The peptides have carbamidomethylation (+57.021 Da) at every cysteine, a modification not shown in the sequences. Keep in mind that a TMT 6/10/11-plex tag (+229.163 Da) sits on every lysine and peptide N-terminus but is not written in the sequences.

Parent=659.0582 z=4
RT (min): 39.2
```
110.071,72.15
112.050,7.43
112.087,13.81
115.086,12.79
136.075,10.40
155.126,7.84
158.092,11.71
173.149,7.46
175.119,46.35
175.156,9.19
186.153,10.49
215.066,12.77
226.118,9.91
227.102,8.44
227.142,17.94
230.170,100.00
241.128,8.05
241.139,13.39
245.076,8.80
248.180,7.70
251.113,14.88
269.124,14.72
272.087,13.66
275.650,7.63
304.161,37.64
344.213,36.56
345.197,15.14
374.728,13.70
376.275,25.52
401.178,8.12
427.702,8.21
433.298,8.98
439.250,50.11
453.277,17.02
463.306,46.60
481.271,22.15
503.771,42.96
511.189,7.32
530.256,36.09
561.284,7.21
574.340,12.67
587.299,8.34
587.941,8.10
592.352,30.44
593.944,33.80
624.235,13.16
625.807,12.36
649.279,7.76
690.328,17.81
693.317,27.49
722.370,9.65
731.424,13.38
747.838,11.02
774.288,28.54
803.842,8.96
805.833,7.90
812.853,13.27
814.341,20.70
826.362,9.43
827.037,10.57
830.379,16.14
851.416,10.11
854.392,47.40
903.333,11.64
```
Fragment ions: {"H immonium": 110.071, "R-NH3 immonium": 112.087, "whole tag": 230.170, "b2^2+": 241.139, "int DE": 245.076, "b3-H2O^2+": 275.650, "b4-H2O^2+": 304.161, "b1": 344.213, "y4^2+": 374.728, "y1": 376.275, "int DER": 401.178, "b6^2+": 427.702, "y5^2+": 439.250, "a2": 453.277, "y2": 463.306, "b2": 481.271, "y6^2+": 503.771, "y7^2+": 561.284, "y3-H2O": 574.340, "y3": 592.352, "y12^3+": 593.944, "y8^2+": 625.807, "y9^2+": 690.328, "y4-NH3": 731.424, "y10^2+": 747.838, "b12-NH3^2+": 805.833, "b12^2+": 814.341, "b6": 854.392}
Possible identities:
* NHSGNDERDEEDEERESK	almost certain
Mods: only the fixed ones
Precursor error: +1.3 ppm
Intensity explained: 61%
Backbone bonds with an ion: 13 of 17
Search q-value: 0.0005
From protein: PHD finger protein 6 (PHF6, Q8IWS0)
Location: 328-345
Organism: Homo sapiens
Order not fixed by the main ion series: S3-D6, E7-R8

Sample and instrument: The biological source of the sample is Homo sapiens. Conditions of this sample: strain: KKU-055; material: biliary tract cancer cells; extract: whole proteome. The enzyme used for digestion was trypsin. Mass spectrometer used: Q Exactive.